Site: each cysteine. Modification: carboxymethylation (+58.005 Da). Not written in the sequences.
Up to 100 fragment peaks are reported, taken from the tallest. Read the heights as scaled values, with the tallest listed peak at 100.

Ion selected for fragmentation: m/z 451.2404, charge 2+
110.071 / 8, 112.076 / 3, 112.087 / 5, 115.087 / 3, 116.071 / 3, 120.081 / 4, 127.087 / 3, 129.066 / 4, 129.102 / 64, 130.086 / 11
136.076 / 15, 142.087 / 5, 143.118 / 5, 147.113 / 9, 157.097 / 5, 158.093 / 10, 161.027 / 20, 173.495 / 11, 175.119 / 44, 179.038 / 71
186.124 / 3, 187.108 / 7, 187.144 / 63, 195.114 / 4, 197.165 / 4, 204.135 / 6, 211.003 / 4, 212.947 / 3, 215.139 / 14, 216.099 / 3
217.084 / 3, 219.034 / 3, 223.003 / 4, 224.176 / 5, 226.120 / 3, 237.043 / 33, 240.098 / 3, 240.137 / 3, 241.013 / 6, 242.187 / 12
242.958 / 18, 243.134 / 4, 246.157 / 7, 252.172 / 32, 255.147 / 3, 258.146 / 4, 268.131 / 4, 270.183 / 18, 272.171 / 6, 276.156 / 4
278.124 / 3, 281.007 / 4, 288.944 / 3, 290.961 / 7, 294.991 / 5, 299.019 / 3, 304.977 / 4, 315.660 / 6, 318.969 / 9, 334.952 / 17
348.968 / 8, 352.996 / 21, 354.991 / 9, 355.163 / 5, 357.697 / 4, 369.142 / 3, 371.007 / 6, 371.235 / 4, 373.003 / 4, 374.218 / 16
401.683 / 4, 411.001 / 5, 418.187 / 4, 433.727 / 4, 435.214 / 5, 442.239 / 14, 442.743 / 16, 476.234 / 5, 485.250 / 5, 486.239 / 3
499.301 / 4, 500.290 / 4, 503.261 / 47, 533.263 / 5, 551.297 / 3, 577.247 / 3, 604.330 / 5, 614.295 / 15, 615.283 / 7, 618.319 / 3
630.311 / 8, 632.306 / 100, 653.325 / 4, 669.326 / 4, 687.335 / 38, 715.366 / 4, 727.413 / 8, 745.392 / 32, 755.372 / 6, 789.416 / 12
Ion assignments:
y1 +R: 175.119
y2 +A: 246.157
y3 +Q: 374.218
y4 +E: 503.261
y5 +E: 632.306
y6 +L: 745.392
b1 +[Formyl]-K: 157.097
b2 +L: 270.183
y1-NH3: 158.093
y4-H2O: 485.250
y4-NH3: 486.239
y5-H2O: 614.295
y5-NH3: 615.283
b2-H2O: 252.172
a1: 129.102
a2: 242.187
a3: 371.235
parent-H2O 2+: 442.239
immonium R-NH3: 112.087
Match: [Formyl]-KLEEQAR [tentative]; else K[Formyl]LEEQAR [doubtful]
Species: Homo sapiens

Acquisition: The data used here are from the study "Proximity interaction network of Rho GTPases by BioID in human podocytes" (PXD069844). The sample under study is from Homo sapiens. Recorded for this sample: material: immortalized podocytes, streptavidin pulldown; treatment: BioID bait Cdc42; genotype: wild type. Cleaved with trypsin. Mass spectrometer used: Orbitrap Fusion.